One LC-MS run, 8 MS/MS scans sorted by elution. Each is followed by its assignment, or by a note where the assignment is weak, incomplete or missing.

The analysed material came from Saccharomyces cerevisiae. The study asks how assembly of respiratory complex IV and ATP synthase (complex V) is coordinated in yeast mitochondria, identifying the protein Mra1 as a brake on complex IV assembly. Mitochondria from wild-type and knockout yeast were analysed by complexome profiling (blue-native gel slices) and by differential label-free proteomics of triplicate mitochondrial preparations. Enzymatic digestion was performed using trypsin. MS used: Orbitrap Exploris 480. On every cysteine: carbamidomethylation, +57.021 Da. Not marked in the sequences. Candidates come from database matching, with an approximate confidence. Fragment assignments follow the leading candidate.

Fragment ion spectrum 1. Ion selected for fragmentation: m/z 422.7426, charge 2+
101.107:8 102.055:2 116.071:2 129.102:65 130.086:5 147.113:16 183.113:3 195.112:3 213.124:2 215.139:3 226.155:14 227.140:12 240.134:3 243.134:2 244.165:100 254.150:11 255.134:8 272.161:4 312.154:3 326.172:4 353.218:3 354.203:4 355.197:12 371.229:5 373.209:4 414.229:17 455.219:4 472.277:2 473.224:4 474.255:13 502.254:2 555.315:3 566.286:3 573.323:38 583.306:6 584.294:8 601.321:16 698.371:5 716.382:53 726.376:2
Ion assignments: 147.113 y1 +K | 244.165 y2 +P | 573.323 y5 +SEI | 272.161 b3 +TGL | 601.321 b6 +SEI | 698.371 b7 +P | 129.102 y1-H2O | 130.086 y1-NH3 | 226.155 y2-H2O | 227.140 y2-NH3 | 555.315 y5-H2O | 254.150 b3-H2O | 583.306 b6-H2O | 414.229 prec-NH3^2 | 215.139 internal EI-CO | 243.134 internal EI | 101.107 immonium K | 102.055 immonium E
Possible identities: {"TGLSEIPK": "20%", "TGLSIEPK": "15%", "LEKTPEK": "10%", "something unlisted": "55%"}

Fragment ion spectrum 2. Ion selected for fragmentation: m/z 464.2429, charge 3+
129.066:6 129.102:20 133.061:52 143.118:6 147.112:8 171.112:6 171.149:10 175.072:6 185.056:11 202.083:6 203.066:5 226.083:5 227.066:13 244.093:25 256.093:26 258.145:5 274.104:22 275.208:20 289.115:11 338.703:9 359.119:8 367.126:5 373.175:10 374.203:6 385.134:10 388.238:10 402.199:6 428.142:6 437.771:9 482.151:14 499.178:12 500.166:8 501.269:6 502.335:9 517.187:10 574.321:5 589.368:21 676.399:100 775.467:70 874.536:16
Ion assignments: 147.112 y1 +K | 275.208 y2 +K | 502.335 y4 +NI | 589.368 y5 +S | 676.399 y6 +S | 338.703 y6^2 | 775.467 y7 +V | 388.238 y7^2 | 874.536 y8 +V | 437.771 y8^2 | 574.321 y11^2 +DSA | 244.093 b2 +DQ | 359.119 b3 +D | 517.187 b5 +SA | 129.102 y1-H2O | 226.083 b2-H2O | 227.066 b2-NH3 | 428.142 b4-H2O | 499.178 b5-H2O | 500.166 b5-NH3 | 143.118 internal AV-CO | 171.112 internal AV | 175.072 internal SS | 185.056 internal DS-H2O | 202.083 internal SN | 203.066 internal DS | 256.093 internal DSA-H2O | 258.145 internal SAV | 274.104 internal DSA | 289.115 internal SSN | 373.175 internal DSAV | 402.199 internal SSNI
Possible identities: {"DQDSAVVSSNIKK": "99%"}
Modified residues: none
Precursor error: -2.2 ppm

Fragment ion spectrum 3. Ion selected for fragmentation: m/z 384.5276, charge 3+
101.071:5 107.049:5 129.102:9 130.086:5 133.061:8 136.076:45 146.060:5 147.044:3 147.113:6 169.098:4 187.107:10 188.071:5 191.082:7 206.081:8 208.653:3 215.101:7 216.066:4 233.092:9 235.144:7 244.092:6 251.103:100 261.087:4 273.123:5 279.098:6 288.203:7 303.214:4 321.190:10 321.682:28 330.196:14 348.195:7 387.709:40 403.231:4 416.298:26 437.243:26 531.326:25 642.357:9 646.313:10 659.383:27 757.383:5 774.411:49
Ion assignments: 147.113 y1 +K | 303.214 y2 +R | 416.298 y3 +L | 208.653 y3^2 | 531.326 y4 +D | 659.383 y5 +Q | 330.196 y5^2 | 774.411 y6 +D | 387.709 y6^2 | 437.243 y7^2 +V | 279.098 b2 +DY | 129.102 y1-H2O | 130.086 y1-NH3 | 642.357 y5-NH3 | 321.190 y5-H2O^2 | 321.682 y5-NH3^2 | 757.383 y6-NH3 | 261.087 b2-H2O | 251.103 a2 | 187.107 internal VD-CO | 215.101 internal VD | 244.092 internal DQ | 101.071 immonium Q | 136.076 immonium Y
Possible identities: {"DYVDQDLRK": "99%"}
Modified residues: none
Precursor error: -0.8 ppm

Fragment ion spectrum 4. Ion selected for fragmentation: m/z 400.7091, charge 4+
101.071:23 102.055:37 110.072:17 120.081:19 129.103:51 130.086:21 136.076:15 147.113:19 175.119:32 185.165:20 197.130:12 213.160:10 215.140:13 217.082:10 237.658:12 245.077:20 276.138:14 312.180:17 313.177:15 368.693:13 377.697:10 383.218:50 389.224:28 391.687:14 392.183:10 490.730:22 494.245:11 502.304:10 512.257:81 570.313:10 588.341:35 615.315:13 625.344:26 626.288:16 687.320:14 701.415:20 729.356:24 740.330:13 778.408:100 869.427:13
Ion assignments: 175.119 y1 +R | 312.180 y2 +H | 383.218 y3 +A | 512.257 y4 +E | 625.344 y5 +I | 313.177 y5^2 | 377.697 y6^2 +E | 869.427 y7 +D | 276.138 b2 +M(ox)K | 389.224 b3 +I | 502.304 b4 +L | 494.245 y4-H2O | 368.693 y6-H2O^2 | 490.730 y8-NH3^2 | 101.071 immonium Q | 102.055 immonium E | 110.072 immonium H
Possible identities: {"M(ox)KILTQDEIEAHR": "99%"}
Modified residues: oxidation on M1
Precursor error: -0.8 ppm

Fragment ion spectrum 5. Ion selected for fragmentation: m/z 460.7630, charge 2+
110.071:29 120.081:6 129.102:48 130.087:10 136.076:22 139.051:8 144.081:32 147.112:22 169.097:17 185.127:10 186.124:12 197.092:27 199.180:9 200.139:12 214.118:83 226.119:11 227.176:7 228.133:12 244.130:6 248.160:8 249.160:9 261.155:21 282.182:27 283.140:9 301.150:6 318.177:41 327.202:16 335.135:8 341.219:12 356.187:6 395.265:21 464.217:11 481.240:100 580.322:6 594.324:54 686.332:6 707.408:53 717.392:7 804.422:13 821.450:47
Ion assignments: 147.112 y1 +K | 261.155 y2 +N | 318.177 y3 +G | 481.240 y4 +Y | 594.324 y5 +L | 707.408 y6 +L | 821.450 y7 +N | 214.118 b2 +VN | 327.202 b3 +L | 129.102 y1-H2O | 130.087 y1-NH3 | 244.130 y2-NH3 | 301.150 y3-NH3 | 464.217 y4-NH3 | 804.422 y7-NH3 | 197.092 b2-NH3 | 186.124 a2 | 199.180 internal LL-CO | 200.139 internal NL-CO | 227.176 internal LL | 228.133 internal NL | 335.135 internal YGN | 341.219 internal NLL | 136.076 immonium Y
Possible identities: {"VNLLYGNK": "99%"}
Modified residues: none
Precursor error: -1.4 ppm

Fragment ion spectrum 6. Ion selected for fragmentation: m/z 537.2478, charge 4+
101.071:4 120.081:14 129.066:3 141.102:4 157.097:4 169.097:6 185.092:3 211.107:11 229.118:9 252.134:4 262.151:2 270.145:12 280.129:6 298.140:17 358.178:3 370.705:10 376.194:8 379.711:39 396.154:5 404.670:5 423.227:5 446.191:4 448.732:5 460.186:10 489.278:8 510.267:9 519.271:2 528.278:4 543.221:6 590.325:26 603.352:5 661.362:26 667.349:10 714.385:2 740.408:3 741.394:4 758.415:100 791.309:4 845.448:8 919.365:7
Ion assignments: 667.349 y5 | 448.732 y7^2 +TQ | 446.191 b4 | 791.309 b7 +ETD | 396.154 b7^2 | 919.365 b8 +Q | 460.186 b8^2 | 603.352 y5-CH4SO | 543.221 b10-H2O^2 | 101.071 immonium Q | 120.081 immonium F
Possible identities: {"HGHNETDQPSFTQPLM(ox)YK": "90%"}
Modified residues: oxidation on M16
Precursor error: +1.6 ppm

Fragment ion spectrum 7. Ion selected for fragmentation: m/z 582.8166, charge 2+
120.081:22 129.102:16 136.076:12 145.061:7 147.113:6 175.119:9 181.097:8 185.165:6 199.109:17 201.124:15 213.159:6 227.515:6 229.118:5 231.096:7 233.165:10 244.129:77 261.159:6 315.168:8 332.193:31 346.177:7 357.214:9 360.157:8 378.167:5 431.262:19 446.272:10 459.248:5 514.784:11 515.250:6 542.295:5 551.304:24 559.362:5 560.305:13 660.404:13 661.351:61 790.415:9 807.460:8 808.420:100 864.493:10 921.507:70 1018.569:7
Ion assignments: no ion series assigned
Possible identities: unknown

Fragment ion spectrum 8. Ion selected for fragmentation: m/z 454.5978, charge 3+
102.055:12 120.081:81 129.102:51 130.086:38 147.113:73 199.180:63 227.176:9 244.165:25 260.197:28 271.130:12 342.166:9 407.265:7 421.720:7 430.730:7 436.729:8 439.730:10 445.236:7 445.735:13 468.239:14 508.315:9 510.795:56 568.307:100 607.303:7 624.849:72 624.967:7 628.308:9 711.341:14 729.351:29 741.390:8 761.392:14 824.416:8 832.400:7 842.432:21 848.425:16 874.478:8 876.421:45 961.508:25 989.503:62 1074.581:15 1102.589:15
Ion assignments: 147.113 y1 +K | 260.197 y2 +L | 407.265 y3 +F | 508.315 y4 +T | 510.795 y9^2 | 568.307 y10^2 +D | 624.849 y11^2 +L | 227.176 b2 +LL | 1102.589 b10 | 129.102 y1-H2O | 130.086 y1-NH3 | 199.180 a2 | 102.055 immonium E | 120.081 immonium F
Possible identities: {"LLDGREAVTFLK": "99%"}
Modified residues: none
Precursor error: +0.1 ppm